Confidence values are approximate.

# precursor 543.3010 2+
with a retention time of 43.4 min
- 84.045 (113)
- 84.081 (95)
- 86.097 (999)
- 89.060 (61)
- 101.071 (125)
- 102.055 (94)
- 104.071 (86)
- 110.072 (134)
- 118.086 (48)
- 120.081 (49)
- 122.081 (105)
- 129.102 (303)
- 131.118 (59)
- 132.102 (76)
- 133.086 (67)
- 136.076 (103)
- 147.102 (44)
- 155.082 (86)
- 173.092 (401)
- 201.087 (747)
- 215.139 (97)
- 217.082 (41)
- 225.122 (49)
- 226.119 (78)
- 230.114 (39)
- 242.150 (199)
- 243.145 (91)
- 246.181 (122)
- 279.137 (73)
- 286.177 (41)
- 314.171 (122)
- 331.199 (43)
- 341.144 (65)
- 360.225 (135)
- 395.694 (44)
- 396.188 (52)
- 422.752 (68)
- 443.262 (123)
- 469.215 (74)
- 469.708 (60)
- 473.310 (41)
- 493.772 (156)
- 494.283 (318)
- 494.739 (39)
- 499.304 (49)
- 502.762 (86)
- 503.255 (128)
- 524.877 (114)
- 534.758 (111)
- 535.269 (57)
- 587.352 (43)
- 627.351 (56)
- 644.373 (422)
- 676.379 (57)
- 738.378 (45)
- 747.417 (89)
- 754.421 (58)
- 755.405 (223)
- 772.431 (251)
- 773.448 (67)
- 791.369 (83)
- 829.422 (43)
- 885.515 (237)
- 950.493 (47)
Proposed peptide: AEIQGNINKV [99%]
Modified residues: none; Theoretical neutral mass: 1084.5877 Da; Bonds covered: 8 of 9; Stretches of unproven order: A1-E2
Peak annotations: E-18 immonium (84.045); K-17 immonium (84.081); L/I immonium (86.097); Q immonium (101.071); E immonium (102.055); y1 (118.086); a2 (173.092); b2 (201.087); internal IQ (242.150); internal NK (243.145); y2 (246.181); a3 (286.177); b3 (314.171); y3 (360.225); y8^2+ (443.262); y4 (473.310); y5 (587.352); y6-17 (627.351); y6 (644.373); y7-17 (755.405); y7 (772.431); y8 (885.515)

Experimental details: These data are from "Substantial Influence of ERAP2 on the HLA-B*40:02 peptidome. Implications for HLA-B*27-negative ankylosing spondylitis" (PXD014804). Taxonomy: Homo sapiens. Note that the peptides were measured with no protease digestion. The mass spectrometer used was Q Exactive, with HCD as the fragmentation method.